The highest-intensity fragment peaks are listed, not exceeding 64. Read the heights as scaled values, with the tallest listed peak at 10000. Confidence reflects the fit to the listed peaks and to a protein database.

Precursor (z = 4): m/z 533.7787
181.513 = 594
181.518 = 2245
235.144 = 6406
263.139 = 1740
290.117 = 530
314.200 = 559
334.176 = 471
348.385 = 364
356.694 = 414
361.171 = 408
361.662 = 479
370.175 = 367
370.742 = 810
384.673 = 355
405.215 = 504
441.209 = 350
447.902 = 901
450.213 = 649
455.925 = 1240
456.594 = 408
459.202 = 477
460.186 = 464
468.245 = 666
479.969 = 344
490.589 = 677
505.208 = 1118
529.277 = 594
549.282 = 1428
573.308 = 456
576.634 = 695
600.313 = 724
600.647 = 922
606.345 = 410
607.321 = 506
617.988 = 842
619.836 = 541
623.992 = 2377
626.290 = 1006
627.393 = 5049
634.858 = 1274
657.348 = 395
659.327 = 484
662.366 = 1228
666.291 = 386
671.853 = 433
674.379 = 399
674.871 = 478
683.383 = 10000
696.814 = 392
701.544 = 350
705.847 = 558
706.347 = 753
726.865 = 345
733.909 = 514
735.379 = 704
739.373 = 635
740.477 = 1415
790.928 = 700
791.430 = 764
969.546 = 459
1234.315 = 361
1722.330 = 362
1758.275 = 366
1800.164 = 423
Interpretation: YVAAM[Oxidation]NTPGGGKNDIPNRLK, 99%
Modified residues: oxidation on M5
Bonds covered: 11 of 19
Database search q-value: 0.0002
Neutral mass: 2131.086 Da
Residues whose order the peaks leave open: Y1-V2, G10-K12, N13-D14, P16-K20
Fragment matches:
ion	m/z
a2	235.144
b2	263.139
int AAM[Oxidation]	290.117
y5++	314.200
b3	334.176
int NTPG	370.175
y6++	370.742
b4	405.215
y13+++	455.925
int M[Oxidation]NTP	460.186
y18++++	468.245
parent-H2O++++	529.277
y16+++	576.634
y17+++	600.313
y17+++ M+1	600.647
y11++	606.345
y18+++	623.992
y5	627.393
y12++	634.858
b6	666.291
y13-H2O++	674.379
y13-NH3++	674.871
y13++	683.383
b14++	696.814
y14++	733.909
y6	740.477
y15++	790.928
y15++ M+1	791.430
y8	969.546

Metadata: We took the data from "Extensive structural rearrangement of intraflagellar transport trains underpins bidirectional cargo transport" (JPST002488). The biological material was derived from Chlamydomonas reinhardtii. Experimental condition: strain: CC-4422 (dhc1b-3, mt+); genotype: dhc1b-3 temperature-sensitive dynein-2 heavy chain mutant; material: cilia; treatment: 34 °C for 10 hours, in situ DSSO cross-linking; medium: Tris-acetate-phosphate (TAP); extract: DSSO cross-linked peptides, size exclusion chromatography fraction; fraction: SEC C4. Proteins were cut into peptides with trypsin. Instrument: Orbitrap Eclipse.